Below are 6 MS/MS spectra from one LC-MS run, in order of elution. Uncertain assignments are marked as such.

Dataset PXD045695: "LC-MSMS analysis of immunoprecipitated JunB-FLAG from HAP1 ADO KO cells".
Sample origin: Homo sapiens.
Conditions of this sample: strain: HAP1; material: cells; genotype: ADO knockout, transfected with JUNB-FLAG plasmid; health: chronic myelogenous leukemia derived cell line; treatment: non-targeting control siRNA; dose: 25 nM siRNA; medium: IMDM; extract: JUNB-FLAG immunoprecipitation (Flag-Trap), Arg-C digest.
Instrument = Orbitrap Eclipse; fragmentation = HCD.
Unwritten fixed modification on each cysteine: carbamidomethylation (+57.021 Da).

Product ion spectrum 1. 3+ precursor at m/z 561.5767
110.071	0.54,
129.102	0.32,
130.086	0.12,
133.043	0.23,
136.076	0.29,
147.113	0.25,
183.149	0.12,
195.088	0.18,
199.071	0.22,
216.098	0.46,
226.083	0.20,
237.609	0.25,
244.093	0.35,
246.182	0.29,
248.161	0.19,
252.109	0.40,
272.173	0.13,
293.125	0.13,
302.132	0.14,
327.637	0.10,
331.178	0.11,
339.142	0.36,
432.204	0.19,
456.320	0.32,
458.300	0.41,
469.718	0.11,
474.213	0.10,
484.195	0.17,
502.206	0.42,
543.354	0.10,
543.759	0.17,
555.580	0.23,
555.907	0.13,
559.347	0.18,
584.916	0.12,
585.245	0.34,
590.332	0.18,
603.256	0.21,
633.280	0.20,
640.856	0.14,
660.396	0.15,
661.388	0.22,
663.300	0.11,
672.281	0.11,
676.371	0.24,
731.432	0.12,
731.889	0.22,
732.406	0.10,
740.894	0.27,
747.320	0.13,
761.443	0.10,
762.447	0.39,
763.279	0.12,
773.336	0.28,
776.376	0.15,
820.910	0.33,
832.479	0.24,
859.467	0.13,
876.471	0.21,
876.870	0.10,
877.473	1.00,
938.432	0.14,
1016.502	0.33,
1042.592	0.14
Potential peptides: {"HGYFGANCDTKCPR": 0.99}
PTMs: only the fixed ones
Error: -0.4 ppm
Protein match: Scavenger receptor class F member 2 (SCARF2, Q96GP6)
Peak labels: immonium H 110.071 | immonium Y 136.076 | y13^2 773.336 | precursor-18^3 555.580 | immonium C(cam) 133.043 | b6 633.280 | y3 432.204 | b2 195.088 | y6 776.376 | precursor-17^3 555.907 | b7 747.320 | y2 272.173 | y5^2 331.178

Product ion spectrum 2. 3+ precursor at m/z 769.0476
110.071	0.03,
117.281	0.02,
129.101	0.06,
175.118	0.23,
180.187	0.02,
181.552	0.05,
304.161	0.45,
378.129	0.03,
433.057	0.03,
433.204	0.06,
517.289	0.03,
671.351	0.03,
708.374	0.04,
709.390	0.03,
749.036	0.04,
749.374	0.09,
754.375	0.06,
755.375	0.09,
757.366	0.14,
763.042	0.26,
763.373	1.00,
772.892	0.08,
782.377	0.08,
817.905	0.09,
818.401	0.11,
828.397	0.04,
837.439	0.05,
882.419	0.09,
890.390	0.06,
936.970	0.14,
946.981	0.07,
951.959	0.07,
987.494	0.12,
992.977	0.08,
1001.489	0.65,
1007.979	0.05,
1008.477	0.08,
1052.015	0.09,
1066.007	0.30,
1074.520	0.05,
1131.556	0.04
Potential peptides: {"GAGSIREAGGAFGKREQAEEER": 0.90}
PTMs: none
Error: +0.1 ppm
Protein match: ATPase inhibitor, mitochondrial (ATP5IF1, Q9UII2)
Peak labels: precursor-17^3 763.373 | b20^2 1001.489 | y2 304.161 | b21^2 1066.007 | precursor-18^3 763.042 | y1 175.118 | b19^2 936.970 | y15^2+i 818.401 | y16^2 882.419 | y19-17^2 1052.015 | y15^2 817.905 | b16^2 772.892 | y14^2 782.377 | b20-17^2 992.977 | y17-17^2 951.959 | y7 890.390 | y3 433.204 | b12 1074.520 | b13 1131.556 | b15^2 708.374 | b7 671.351

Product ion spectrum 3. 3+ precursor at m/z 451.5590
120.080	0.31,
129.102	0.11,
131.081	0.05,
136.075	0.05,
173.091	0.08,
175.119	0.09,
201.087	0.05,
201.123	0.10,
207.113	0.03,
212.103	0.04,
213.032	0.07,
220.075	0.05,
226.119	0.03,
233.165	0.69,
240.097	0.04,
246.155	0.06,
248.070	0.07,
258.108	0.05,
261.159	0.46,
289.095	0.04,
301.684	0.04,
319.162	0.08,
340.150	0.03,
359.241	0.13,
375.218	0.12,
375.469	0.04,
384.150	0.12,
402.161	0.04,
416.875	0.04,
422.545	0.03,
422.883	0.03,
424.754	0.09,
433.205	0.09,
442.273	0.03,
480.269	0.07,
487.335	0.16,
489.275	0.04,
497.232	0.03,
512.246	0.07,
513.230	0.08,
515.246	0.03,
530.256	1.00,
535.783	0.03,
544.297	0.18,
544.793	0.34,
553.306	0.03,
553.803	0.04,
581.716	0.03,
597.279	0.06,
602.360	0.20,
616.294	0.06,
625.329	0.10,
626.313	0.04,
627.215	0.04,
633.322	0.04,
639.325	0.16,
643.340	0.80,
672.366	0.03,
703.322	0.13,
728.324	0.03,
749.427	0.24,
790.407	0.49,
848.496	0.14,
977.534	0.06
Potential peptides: {"SCQEVFDKLAR": 0.99}
PTMs: only the fixed ones
Error: -0.2 ppm
Protein match: Beta-1,4-glucuronyltransferase 1 (B4GAT1, O43505)
Peak labels: y9-17^2 544.793 | immonium F 120.080 | y6 749.427 | y5 602.360 | y9-18^2 544.297 | y4 487.335 | y7 848.496 | y3 359.241 | y6^2 375.218 | y1 175.119 | y7^2 424.754 | b2 248.070 | y8-18^2 480.269 | y2 246.155 | y8 977.534 | a2 220.075 | y8^2 489.275 | y10^2 633.322 | y5^2 301.684 | y10^3+i 422.883 | y9^2 553.306 | y10^3 422.545

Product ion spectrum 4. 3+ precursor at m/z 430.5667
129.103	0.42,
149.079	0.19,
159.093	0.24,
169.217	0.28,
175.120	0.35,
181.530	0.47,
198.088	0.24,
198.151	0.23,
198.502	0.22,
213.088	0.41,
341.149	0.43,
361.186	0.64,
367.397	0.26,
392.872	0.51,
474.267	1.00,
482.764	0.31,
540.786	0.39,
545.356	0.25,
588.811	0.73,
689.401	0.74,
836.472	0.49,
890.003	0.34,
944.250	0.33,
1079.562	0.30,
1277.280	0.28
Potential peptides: {"LPDQFSKLADR": 0.99}
PTMs: none
Error: +0.6 ppm
Protein match: Rap guanine nucleotide exchange factor 6 (RAPGEF6, Q8TEU7)
Peak labels: y4 474.267 | y6 689.401 | y10^2 588.811 | y3 361.186 | y10^3 392.872 | y7 836.472 | int. PDQ 341.149 | int. PD 213.088 | y1 175.120 | y8^2 482.764 | y9 1079.562

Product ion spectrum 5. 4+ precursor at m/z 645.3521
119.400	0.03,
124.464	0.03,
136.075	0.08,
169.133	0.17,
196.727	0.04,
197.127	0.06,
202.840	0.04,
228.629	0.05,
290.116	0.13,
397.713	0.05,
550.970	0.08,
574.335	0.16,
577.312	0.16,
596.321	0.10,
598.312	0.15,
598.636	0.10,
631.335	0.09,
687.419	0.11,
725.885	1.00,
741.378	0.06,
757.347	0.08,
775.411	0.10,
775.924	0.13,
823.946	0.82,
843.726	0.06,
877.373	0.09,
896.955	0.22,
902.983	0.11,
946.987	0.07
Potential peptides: {"RDFAPPGQQKREAPVDVLTQIGR": 0.60, "something else": 0.40}
Peak labels: y5 574.335 | b16^3 598.312 | y6 687.419 | b17^3 631.335 | b7 741.378

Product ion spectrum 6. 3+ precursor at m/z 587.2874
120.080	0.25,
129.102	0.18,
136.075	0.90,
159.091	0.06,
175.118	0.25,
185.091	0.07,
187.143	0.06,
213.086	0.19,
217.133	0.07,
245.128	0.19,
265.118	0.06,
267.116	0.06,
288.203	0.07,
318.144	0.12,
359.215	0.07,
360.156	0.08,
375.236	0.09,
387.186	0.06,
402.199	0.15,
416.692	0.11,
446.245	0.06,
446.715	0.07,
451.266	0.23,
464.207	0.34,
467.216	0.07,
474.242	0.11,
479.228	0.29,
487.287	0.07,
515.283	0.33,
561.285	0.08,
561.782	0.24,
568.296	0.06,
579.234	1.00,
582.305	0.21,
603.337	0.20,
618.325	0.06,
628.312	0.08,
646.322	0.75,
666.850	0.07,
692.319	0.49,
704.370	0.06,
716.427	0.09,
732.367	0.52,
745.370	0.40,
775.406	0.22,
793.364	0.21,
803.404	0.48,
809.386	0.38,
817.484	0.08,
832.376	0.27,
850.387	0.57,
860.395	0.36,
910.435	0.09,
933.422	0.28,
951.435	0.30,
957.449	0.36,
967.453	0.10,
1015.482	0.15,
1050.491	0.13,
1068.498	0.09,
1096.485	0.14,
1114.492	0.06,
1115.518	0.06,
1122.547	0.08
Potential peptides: {"GLRFEEAPDYMYLR": 0.99}
PTMs: none
Error: +0.2 ppm
Protein match: Casein kinase I isoform alpha (CSNK1A1, P48729)
Peak labels: immonium Y 136.075 | b6 732.367 | b7 803.404 | y5 745.370 | y6 860.395 | y7 957.449 | y7^2 479.228 | y1 175.118 | immonium F 120.080 | y3 451.266 | a7 775.406 | b13^2 793.364 | y4 582.305 | b9 1015.482 | y2 288.203 | a6 704.370